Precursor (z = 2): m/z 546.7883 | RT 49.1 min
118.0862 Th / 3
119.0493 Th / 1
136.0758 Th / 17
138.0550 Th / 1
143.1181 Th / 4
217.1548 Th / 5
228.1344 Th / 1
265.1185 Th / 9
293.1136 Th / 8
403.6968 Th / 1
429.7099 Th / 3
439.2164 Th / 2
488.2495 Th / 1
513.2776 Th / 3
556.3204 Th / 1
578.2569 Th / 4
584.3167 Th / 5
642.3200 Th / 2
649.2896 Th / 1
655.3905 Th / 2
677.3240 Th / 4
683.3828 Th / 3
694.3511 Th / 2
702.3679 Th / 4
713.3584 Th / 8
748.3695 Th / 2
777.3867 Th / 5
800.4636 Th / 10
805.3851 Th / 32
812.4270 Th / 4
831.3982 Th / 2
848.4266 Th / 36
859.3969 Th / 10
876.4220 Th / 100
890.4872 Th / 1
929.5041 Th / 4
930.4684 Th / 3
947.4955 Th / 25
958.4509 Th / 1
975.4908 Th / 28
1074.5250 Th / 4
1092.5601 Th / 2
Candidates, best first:
  YEERVQAVV | very strong, 99%
Formula: C48H77N13O16; Calculated mass: 1091.5611 Da; Matched intensity: 85%; Backbone bonds with an ion: 7 of 8; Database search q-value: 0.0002; Protein's organism: Homo sapiens
Peak annotations: y1 at 118.0862; imm. Y at 136.0758; y2 at 217.1548; internal VQ at 228.1344; a2 at 265.1185; b2 at 293.1136; b7-H2O²⁺ at 429.7099; b8²⁺ at 488.2495; internal ERVQ at 513.2776; b4 at 578.2569; b5 at 677.3240; a6 at 777.3867; y7 at 800.4636; b6 at 805.3851; a7 at 848.4266; b7-NH3 at 859.3969; b7 at 876.4220; y8 at 929.5041; a8 at 947.4955; b8 at 975.4908

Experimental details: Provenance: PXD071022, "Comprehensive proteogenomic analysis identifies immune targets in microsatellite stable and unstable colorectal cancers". Organism(s): Homo sapiens. Frozen tumour tissue was homogenised and lysed in CHAPS. MHC I complexes were immunoprecipitated with W6/32, eluted with acid and peptides desalted on C18 stage tips. Runs used a nanoLC Aurora 25 cm C18 column with a 106 min gradient on an Orbitrap Ascend in DDA mode. Experimental condition: material: primary tumor tissue (large intestine); clinical group: mucinous adenocarcinoma; extract: HLA class I peptides (W6/32 immunoprecipitation). Note that the peptides were measured with no protease digestion. Instrument: Orbitrap Ascend.